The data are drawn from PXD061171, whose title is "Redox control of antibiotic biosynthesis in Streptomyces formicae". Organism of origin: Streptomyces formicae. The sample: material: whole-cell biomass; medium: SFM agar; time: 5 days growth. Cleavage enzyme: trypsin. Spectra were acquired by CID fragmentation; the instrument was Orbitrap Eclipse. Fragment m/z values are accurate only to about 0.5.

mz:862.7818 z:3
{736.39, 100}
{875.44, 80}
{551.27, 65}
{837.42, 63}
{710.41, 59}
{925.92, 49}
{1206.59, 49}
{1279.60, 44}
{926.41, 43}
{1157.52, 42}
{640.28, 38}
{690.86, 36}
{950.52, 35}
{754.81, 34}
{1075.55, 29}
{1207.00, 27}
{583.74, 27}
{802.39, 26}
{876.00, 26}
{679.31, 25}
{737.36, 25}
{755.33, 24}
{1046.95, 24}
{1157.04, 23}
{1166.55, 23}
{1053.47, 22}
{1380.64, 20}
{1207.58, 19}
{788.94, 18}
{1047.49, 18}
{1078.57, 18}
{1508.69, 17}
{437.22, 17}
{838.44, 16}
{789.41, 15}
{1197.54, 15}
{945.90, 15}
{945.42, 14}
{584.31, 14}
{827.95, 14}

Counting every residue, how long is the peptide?
23 residues long.

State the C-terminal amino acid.
That is arginine (R).

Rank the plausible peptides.
1. [TMTpro]-GSTSEASELLTGAQLTGQGGYVR: high

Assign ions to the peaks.
736.39 is y7+ | 875.44 is y17++ or b15++ | 551.27 is y5+ | 837.42 is y8+ or b6+ | 925.92 is b16++ | 1279.60 is b10+ | 1157.52 is b21++ | 640.28 is b10++ | 690.86 is b11++ | 950.52 is y9+ | 754.81 is b13++ | 1075.55 is b20++ | 1207.00 is b22++ | 583.74 is b9++ | 679.31 is y6+ | 737.36 is y7+ iso1 | 1046.95 is b19++ | 1166.55 is b9+ | 1053.47 is b8+ | 1380.64 is b11+ | 1078.57 is y10+ | 1508.69 is b13+ | 437.22 is y3+ | 1197.54 is b22-H2O++ | 945.42 is b17-H2O++

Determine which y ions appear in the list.
y3, y5, y6, y7, y9 and y10.

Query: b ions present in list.
b8, b9, b10, b11, b13, b16, b19, b20, b21 and b22.

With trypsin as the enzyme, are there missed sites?
Zero missed sites.

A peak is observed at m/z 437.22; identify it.
m/z 437.22 = y3+; the last 3 residues (YVR), charge 1+.